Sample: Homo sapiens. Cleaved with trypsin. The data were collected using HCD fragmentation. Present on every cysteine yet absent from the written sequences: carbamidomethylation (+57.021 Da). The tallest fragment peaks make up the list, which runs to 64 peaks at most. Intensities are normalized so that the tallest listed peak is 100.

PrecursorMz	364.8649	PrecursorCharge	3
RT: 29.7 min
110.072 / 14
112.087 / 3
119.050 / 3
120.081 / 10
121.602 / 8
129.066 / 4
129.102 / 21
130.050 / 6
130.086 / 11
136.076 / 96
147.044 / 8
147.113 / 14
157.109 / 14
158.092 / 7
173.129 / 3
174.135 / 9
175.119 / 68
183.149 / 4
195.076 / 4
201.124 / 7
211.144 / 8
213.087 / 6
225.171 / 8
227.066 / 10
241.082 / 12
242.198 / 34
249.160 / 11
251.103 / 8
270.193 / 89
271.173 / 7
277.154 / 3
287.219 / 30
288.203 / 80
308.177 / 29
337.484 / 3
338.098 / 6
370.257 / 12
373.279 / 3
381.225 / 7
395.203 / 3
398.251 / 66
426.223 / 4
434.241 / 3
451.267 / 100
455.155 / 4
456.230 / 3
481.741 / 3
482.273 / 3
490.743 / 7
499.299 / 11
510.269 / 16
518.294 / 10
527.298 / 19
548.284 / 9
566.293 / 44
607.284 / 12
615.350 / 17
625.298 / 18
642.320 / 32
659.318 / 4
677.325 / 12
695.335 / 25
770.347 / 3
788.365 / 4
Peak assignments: 112.087 (imm. R-NH3); 136.076 (imm. Y); 157.109 (y1-H2O); 158.092 (y1-NH3); 175.119 (y1); 249.160 (int YI-CO); 270.193 (y2-H2O); 271.173 (y2-NH3); 277.154 (int YI); 288.203 (y2); 370.257 (a3); 381.225 (b3-NH3); 398.251 (b3); 426.223 (y6++); 434.241 (y3-NH3); 451.267 (y3); 481.741 (y7-NH3++); 499.299 (a4); 510.269 (b4-NH3); 527.298 (b4); 548.284 (y4-H2O); 566.293 (y4); 625.298 (b5-NH3); 642.320 (b5); 677.325 (y5-H2O); 695.335 (y5)
Putative peptide: LQREN[Deamidated]YIR, 0.98
Elemental formula: C47H77N15O15
Theoretical neutral mass: 1091.5724 Da
Precursor error: +0.5 ppm
Share of listed intensity explained: 68%
From protein: Abnormal spindle-like microcephaly-associated protein (ASPM, Q8IZT6)
Protein positions: 2522-2529
Measured neutral mass: 1091.573 Da
Residues the ladder does not order: L1-Q2